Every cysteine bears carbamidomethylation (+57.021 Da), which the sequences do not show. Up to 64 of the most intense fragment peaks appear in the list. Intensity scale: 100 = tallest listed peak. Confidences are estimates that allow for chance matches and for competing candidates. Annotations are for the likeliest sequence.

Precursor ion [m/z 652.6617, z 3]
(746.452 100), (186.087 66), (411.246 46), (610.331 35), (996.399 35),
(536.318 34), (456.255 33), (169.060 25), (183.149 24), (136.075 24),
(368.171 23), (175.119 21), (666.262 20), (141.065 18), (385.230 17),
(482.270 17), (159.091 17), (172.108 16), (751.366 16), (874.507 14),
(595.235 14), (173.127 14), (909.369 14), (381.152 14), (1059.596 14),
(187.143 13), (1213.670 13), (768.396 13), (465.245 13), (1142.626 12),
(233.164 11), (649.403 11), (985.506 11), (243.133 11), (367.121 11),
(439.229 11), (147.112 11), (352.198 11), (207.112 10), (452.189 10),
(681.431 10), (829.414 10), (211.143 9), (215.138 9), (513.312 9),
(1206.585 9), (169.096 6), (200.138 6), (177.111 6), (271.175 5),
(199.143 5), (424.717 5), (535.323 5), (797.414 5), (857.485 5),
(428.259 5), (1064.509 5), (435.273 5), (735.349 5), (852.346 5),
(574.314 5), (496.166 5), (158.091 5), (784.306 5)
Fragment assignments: 175.119 = y1 +R, 435.273 = y3 +FL, 536.318 = y4 +T, 649.403 = y5 +I, 746.452 = y6 +P, 874.507 = y7 +Q, 1059.596 = y9 +GQ, 829.414 = y15^2, 186.087 = b2 +AN, 857.485 = y7-17, 1142.626 = y10-64, 1213.670 = y11-64, 797.414 = y15-64^2, 169.060 = b2-17, 158.091 = a2, 271.175 = a3, 381.152 = int(GDAH)
Rank 1: ANIGDAHAM(+15.99)GQQPITFLR
Estimated probability: 99%
Modified residues: oxidation on M9 | Formula: C84H134N26O26S | Calculated mass: 1954.9683 Da | Precursor mass error: -2.6 ppm | Cleavages seen: 9 of 17 | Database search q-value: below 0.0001 | Source protein: Alanine aminotransferase 2 (Gpt2, Q8BGT5) | Organism: Mus musculus | Residues whose order the peaks leave open: A1-N2, G4-M9, G10-Q11, F16-L17

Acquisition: The sample material stems from Mus musculus. The protein sample was treated with trypsin for digestion. The peptide ions were fragmented by HCD; the mass spectrometer was Q Exactive.